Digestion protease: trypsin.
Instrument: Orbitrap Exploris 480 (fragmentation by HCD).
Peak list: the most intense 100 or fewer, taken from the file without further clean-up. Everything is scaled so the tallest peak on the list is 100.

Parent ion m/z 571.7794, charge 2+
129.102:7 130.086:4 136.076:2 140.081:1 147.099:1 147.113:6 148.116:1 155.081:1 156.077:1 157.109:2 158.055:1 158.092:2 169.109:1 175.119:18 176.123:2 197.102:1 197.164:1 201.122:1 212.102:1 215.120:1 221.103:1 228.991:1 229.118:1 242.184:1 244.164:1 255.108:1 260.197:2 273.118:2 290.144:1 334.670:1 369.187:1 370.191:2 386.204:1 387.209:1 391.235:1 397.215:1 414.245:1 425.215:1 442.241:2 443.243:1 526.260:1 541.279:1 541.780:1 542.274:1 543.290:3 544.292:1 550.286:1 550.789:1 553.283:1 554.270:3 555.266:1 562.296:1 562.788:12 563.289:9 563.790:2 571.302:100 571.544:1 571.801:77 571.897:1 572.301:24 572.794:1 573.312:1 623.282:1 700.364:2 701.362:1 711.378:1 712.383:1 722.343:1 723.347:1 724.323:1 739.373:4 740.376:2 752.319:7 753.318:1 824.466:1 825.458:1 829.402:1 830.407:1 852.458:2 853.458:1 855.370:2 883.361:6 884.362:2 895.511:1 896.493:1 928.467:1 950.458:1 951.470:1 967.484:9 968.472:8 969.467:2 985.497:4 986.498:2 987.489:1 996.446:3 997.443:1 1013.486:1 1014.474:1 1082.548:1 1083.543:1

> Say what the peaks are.
y(1)-18 at 129.10 | b(6) at 752.32 | y(1) at 147.11 | b(7) at 883.36 | y(1)-17 at 130.09 | b(8) at 996.45 | y(2) at 260.20 | b(7) M+1 at 884.36 | a(7) at 855.37 | immonium Y at 136.08 | b(6) M+1 at 753.32 | b(8) M+1 at 997.44 | a(6) at 724.32 | y(2)-18 at 242.18 | b(5) at 623.28 | y(3) at 391.24 | y(1) M+1 at 148.12

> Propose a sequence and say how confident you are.
YRDTSEMLK
P(correct): 0.99

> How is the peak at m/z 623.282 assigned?
At m/z 623.282 the ion is b(5), which denotes the first 5 residues (YRDTS), charge 1+.

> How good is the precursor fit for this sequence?
The calculated value is m/z 571.7792, and the resulting error is +0.4 ppm.

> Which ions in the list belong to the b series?
b5, b6, b7 and b8.